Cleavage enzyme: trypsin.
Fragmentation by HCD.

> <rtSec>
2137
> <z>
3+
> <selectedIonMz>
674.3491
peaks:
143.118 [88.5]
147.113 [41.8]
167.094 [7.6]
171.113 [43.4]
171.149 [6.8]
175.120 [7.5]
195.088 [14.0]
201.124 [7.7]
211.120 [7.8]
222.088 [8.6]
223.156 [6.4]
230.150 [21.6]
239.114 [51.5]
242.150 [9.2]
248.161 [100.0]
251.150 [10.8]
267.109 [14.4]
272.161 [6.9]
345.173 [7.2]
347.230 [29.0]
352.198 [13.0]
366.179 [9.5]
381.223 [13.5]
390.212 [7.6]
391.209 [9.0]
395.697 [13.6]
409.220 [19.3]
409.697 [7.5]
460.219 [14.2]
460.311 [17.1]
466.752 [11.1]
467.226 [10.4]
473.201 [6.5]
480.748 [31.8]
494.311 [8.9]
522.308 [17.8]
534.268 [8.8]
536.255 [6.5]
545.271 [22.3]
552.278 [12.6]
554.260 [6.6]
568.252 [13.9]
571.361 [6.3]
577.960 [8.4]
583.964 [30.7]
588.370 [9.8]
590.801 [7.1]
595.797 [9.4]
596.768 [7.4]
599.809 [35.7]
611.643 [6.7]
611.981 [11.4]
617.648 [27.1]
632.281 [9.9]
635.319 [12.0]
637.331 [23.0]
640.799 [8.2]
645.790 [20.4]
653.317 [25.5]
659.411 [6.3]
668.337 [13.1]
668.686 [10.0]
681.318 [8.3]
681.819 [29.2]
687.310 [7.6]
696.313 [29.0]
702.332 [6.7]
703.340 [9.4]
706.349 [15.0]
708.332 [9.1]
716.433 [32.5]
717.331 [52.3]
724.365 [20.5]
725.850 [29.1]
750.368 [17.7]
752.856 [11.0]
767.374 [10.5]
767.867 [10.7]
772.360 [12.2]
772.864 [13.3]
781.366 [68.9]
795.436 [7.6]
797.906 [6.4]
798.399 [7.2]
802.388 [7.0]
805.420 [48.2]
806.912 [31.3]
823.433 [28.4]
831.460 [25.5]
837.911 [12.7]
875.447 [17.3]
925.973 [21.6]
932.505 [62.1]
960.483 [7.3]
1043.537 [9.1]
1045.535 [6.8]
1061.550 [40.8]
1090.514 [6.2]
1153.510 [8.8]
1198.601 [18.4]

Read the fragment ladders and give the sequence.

The precursor's neutral mass is 2020.025 Da, given m/z 674.3491 and charge 3+.

The y series goes from the C-terminus, and its starting value is water plus a proton (19.018):
y1 147.113: +128.095 = K
y2 248.161: +101.048 = T
y3 347.230: +99.069 = V
y4 460.311: +113.081 = L/I
y5 588.370: +128.059 = Q
y6 659.411: +71.041 = A
y7 716.433: +57.022 = G
y8 831.460: +115.027 = D
y9 932.505: +101.045 = T
y10 1061.550: +129.045 = E
y11 1198.601: +137.051 = H
Gap from the last y ion to MH+: 822.43 = a gap that this step does not resolve

The b series goes from the N-terminus, and its starting value is a proton (1.007):
b2 171.113: +170.106 = a gap, perhaps A + V, or G + L/I
b3 272.161: +101.048 = T
b4 409.220: +137.059 = H
b5 522.308: +113.088 = L/I
b6 637.331: +115.023 = D
b7 724.365: +87.034 = S
b8 823.433: +99.068 = V
b9 960.483: +137.050 = H

Partial sequence: [170.106 Da]THLDSVHETDGAQLVTK. L = Leu or Ile.

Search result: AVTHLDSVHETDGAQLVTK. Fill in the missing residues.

170.106: AV, 170.106 by calculation
Total: 2020.023 Da calculated, 2020.025 Da from the precursor.

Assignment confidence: high, 99%
Annotation: a2 143.118; y1 147.113; b2 171.113; internal VT 201.124; internal TH-CO 211.120; internal HL-CO 223.156; y2-H2O 230.150; internal TH 239.114; internal QL 242.150; y2 248.161; internal HL 251.150; internal HE 267.109; b3 272.161; y3 347.230; internal THL 352.198; internal HLD 366.179; a4 381.223; b4-H2O 391.209; b4 409.220; y4 460.311; y9++ 466.752; internal THLD 467.226; b9++ 480.748; a5 494.311; b5 522.308; b10++ 545.271; y16+++ 583.964; y5 588.370; y11-H2O++ 590.801; b11++ 595.797; y11++ 599.809; y17+++ 617.648; b6 637.331; b12++ 653.317; y6 659.411; p-H2O+++ 668.337; b13++ 681.819; b7-H2O 706.349; b14-H2O++ 708.332; y7 716.433; b14++ 717.331; b7 724.365; y14++ 750.368; b15-H2O++ 772.360; b15-NH3++ 772.864; b15++ 781.366; a8 795.436; y15-H2O++ 797.906; y15-NH3++ 798.399; b8-H2O 805.420; y15++ 806.912; b8 823.433; y8 831.460; b16++ 837.911; y16++ 875.447; y17++ 925.973; y9 932.505; b9 960.483; y10-H2O 1043.537; y10 1061.550; y11 1198.601